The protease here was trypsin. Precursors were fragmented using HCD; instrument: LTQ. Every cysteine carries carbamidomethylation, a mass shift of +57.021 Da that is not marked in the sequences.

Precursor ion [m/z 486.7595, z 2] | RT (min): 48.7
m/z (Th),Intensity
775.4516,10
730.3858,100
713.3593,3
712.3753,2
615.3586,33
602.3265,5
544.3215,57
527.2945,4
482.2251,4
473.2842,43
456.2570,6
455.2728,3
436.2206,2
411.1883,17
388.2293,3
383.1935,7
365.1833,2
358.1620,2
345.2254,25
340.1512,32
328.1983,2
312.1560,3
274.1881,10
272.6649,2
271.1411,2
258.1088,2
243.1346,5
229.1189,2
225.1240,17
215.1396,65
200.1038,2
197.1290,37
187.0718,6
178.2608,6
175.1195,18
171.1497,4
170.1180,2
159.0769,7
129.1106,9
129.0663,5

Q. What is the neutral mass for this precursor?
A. 971.504 Da = 2 × (m/z − 1.00728).

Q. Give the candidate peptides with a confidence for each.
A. EIDAAQAVR, probability 99%

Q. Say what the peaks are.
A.
m/z 730.39: y7
m/z 215.14: a2
m/z 544.32: y5
m/z 473.28: y4
m/z 615.36: y6
m/z 340.15: b3-H2O
m/z 345.23: y3
m/z 175.12: y1
m/z 411.19: b4-H2O
m/z 225.12: b2-H2O
m/z 274.19: y2
m/z 159.08: int(DA-CO)
m/z 187.07: int(DA)
m/z 456.26: y4-NH3
m/z 243.13: b2
m/z 527.29: y5-NH3
m/z 482.23: b5-H2O
m/z 455.27: y4-H2O
m/z 713.36: y7-NH3
m/z 200.10: int(AQ)
m/z 358.16: b3
m/z 258.11: int(DAA)
m/z 229.12: int(ID)
m/z 271.14: int(AAQ)
m/z 712.38: y7-H2O
m/z 328.20: y3-NH3
m/z 272.66: y5 2+

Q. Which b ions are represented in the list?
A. b2 and b3.

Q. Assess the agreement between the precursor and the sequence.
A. The mass error is +0.9 ppm, as the calculated m/z is 486.7591.

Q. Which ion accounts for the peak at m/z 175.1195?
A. Assignment for m/z 175.1195: y1, i.e. the last residue (R), charge 1+.